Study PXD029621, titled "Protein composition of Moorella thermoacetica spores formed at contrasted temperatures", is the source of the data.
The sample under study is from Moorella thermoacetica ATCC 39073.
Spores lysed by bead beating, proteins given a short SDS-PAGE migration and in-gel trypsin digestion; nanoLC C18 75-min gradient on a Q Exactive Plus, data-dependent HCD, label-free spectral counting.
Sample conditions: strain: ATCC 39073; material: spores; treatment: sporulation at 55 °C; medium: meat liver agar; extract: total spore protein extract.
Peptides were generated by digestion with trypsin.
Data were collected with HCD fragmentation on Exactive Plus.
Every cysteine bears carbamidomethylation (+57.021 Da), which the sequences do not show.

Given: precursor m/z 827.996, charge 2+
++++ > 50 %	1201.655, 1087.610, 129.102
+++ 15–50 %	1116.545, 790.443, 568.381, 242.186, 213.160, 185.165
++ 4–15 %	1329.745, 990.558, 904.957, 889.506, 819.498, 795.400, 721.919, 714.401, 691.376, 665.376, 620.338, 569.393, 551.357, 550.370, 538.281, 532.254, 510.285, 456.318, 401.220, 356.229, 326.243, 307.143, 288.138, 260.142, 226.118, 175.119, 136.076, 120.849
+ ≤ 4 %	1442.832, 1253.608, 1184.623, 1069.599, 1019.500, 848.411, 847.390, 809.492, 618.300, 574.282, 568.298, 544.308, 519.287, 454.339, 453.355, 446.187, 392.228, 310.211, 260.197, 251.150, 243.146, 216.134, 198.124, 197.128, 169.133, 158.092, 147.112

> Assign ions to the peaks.
mz,ion
175.119,y1
519.287,y5
620.338,y6
691.376,y7
790.443,y8
889.506,y9
990.558,y10
1087.610,y11
544.308,y11 2+
1201.655,y12
1329.745,y13
665.376,y13 2+
1442.832,y14
721.919,y14 2+
213.160,b2
326.243,b3
454.339,b4
568.381,b5
158.092,y1-NH3
1069.599,y11-H2O
1184.623,y12-NH3
550.370,b5-H2O
551.357,b5-NH3
185.165,a2
242.186,int. IK
243.146,int. KN
356.229,int. IKN

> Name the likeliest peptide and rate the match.
  VIIKNPTVVATGSISR	very high

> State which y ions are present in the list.
y1, y5, y6, y7, y8, y9, y10, y11, y12, y13 and y14.

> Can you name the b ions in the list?
b2, b3, b4 and b5.